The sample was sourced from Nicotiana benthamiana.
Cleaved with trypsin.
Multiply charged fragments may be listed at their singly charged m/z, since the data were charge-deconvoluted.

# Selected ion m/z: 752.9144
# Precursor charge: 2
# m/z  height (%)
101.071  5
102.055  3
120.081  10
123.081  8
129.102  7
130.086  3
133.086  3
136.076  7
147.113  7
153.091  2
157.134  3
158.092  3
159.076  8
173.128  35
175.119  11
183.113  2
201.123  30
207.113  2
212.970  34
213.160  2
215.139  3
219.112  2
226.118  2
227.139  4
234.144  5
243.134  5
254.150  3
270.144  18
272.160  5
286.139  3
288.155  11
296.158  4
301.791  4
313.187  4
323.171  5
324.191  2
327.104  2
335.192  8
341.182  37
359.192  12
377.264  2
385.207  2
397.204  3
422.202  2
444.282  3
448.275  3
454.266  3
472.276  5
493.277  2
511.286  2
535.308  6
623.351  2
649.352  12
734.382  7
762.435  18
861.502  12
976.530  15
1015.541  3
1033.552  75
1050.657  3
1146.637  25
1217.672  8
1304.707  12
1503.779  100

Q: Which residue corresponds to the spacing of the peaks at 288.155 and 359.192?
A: The residue matching the gap of 71.037 is alanine (A), residue mass 71.037.

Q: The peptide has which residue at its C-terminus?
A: Lysine, K.

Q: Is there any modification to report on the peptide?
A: Nope.

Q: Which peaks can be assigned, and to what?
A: 147.113 y1; 234.144 y2; 335.192 y3; 448.275 y4; 535.308 y5; 649.352 y6; 762.435 y7; 861.502 y8; 976.530 y9; 1033.552 y10; 1146.637 y11; 1217.672 y12; 1304.707 y13; 201.123 b2; 288.155 b3; 359.192 b4; 472.276 b5; 129.102 y1-H2O; 130.086 y1-NH3; 1015.541 y10-H2O; 183.113 b2-H2O; 270.144 b3-H2O; 341.182 b4-H2O; 454.266 b5-H2O; 511.286 b6-H2O; 173.128 a2; 444.282 a5; 159.076 internal SA; 213.160 internal VL; 215.139 internal LT; 254.150 internal LSA-H2O; 272.160 internal LSA; 286.139 internal LGD; 385.207 internal LGDV

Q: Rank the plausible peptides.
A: SLSALGDVLNSLTSK
Confidence: very strong

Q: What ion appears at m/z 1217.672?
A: m/z 1217.672 corresponds to y12, i.e. the last 12 residues (ALGDVLNSLTSK), charge 1+.

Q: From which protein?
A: Kinesin-like protein KCA2 (LOC104232399, A0A1U7WVG1, Nicotiana sylvestris), residues 394 to 408; it is shared, with other genes numbering 2.

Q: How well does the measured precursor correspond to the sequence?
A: Calculated m/z: 752.9145; error: -0.1 ppm.

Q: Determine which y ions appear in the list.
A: y1, y2, y3, y4, y5, y6, y7, y8, y9, y10, y11, y12 and y13.